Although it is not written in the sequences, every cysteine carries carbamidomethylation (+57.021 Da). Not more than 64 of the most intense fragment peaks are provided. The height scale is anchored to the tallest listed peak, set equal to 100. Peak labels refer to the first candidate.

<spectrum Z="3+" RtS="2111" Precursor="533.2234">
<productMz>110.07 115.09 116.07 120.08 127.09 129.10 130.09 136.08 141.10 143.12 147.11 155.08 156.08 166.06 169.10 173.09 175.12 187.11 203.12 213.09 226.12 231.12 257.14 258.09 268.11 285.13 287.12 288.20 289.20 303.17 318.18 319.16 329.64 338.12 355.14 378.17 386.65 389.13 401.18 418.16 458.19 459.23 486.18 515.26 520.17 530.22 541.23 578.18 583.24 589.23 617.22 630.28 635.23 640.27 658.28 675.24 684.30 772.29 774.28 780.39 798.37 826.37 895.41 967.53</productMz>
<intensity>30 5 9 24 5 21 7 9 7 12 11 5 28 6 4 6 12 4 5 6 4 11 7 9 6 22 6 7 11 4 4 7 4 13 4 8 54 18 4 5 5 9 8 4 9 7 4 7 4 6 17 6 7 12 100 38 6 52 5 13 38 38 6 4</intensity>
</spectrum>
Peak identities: 658.28 [b6], 386.65 [y6++], 772.29 [y6], 798.37 [a8], 826.37 [b8], 675.24 [y5], 110.07 [immonium H], 156.08 [y1], 389.13 [internal PCM], 617.22 [internal PPCMM], 338.12 [y5++], 640.27 [b6-H2O], 258.09 [internal PC], 520.17 [internal PCMM], 486.18 [internal PPCM], 378.17 [b7++], 578.18 [y4], 530.22 [b4], 141.10 [internal PA-CO], 630.28 [a6], 287.12 [y2], 155.08 [internal GP], 127.09 [internal GP-CO], 418.16 [y3], 355.14 [internal PPC], 401.18 [b3], 226.12 [internal AGP], 583.24 [b5-H2O], 169.10 [internal PA], 329.64 [b6++]
Match: ERDEAGPAPPCMMH
Probability correct: 0.99
Runners-up: none
Formula: C64H100N20O22S3 | Calculated monoisotopic mass: 1596.6483 Da | Matched intensity: 66% | Cleavages seen: 10 of 13 | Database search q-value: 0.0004 | Source protein: Tubulointerstitial nephritis antigen-like (TINAGL1, Q9GZM7) | Organism: Homo sapiens | Measured neutral mass: 1596.648 Da | Cleavage: one end was not made by the enzyme | Stretches of unproven order: E1-D3, A5-G6

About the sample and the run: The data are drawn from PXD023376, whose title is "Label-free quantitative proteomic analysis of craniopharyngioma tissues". The material is from Homo sapiens. The proteins underwent trypsin digestion. Instrument = Q Exactive Plus; fragmentation = HCD.